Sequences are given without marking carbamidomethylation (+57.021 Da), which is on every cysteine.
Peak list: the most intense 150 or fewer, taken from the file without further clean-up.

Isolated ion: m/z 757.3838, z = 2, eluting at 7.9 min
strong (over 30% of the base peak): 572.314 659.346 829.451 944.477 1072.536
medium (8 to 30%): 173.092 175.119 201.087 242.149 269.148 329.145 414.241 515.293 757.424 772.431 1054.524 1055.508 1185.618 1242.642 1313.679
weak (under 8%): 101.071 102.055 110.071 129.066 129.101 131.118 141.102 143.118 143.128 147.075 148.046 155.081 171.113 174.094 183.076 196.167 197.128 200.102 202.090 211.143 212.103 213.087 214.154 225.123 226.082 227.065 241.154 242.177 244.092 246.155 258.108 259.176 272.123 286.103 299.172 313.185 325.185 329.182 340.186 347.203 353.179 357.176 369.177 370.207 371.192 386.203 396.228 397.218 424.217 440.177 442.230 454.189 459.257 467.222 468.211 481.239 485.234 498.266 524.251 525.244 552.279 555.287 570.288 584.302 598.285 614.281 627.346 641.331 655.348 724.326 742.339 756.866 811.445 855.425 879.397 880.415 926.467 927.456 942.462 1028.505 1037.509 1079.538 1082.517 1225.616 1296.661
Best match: AEAGLQDGISGPATAR
Conf.: 99%
PTMs: none | Theoretical neutral mass: 1512.7532 Da | Mass error: -0.1 ppm | Share of listed intensity explained: 82% | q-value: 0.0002 | Precursor neutral mass: 1512.753 Da | Residues the ladder does not order: A1-E2, P12-A13
Peak annotations:
659.346  y7
944.477  y10
829.451  y9
1072.536  y11
572.314  y6
201.087  b2
1055.508  y11-NH3
1242.642  y13
329.145  b4
772.431  y8
1054.524  y11-H2O
173.092  a2
242.149  int(LQ)
515.293  y5
1185.618  y12
1313.679  y14
175.119  y1
272.123  b3
244.092  int(QD)
246.155  y2
347.203  y3
442.230  b5
143.118  int(GL-CO)
641.331  y7-H2O
258.108  int(EAG)
926.467  y10-H2O
299.172  int(GLQ)
370.207  int(AGLQ)
357.176  int(LQD)
101.071  imm. Q
371.192  int(EAGL)
171.113  int(GL)
555.287  y6-NH3
155.081  int(GP)
811.445  y9-H2O
498.266  y5-NH3
570.288  b6
927.456  y10-NH3
552.279  b6-H2O
102.055  imm. E
129.066  int(AG)
202.090  b2 iso1
742.339  b8
183.076  b2-H2O
424.217  b5-H2O
724.326  b8-H2O
1225.616  y13-NH3
1296.661  y14-NH3
855.425  b9
214.154  int(LQ-CO)
174.094  a2 iso1

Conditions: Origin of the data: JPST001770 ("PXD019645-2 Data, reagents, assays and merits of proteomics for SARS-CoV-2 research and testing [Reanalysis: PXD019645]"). For digestion, trypsin was used. Spectra were acquired on Orbitrap Fusion Lumos.